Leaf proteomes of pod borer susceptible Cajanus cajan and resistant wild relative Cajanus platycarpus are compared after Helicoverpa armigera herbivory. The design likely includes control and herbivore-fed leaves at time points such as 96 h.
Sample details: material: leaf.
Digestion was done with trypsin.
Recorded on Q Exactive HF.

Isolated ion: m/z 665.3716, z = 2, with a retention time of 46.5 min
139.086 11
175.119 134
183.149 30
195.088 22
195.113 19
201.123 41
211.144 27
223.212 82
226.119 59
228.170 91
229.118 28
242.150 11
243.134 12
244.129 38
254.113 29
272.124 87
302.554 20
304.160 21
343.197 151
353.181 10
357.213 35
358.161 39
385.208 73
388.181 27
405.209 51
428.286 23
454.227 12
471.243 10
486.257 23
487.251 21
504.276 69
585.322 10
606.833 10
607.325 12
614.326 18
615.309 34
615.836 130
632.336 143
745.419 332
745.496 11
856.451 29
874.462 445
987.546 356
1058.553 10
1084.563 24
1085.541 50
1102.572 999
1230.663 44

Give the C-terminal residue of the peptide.
R = arginine.

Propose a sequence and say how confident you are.
  VKDIELQVTER: confident, 99%

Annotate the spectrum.
1102.572 → y9
874.462 → y7
987.546 → y8
745.419 → y6
343.197 → b3
632.336 → y5
175.119 → y1
615.836 → y10^2
228.170 → b2
504.276 → y4
405.209 → y3
1085.541 → y9-NH3
1230.663 → y10
201.123 → internal-VT
358.161 → internal-DIE
244.129 → internal-KD
357.213 → internal-KDI
615.309 → y5-NH3
856.451 → y7-H2O
229.118 → internal-DI
388.181 → y3-NH3
211.144 → b2-NH3
1084.563 → y9-H2O
486.257 → internal-KDIE
487.251 → y4-NH3
304.160 → y2
614.326 → y5-H2O
607.325 → y10-NH3^2
243.134 → internal-IE
242.150 → internal-LQ
585.322 → b5
471.243 → internal-DIEL
606.833 → y10-H2O^2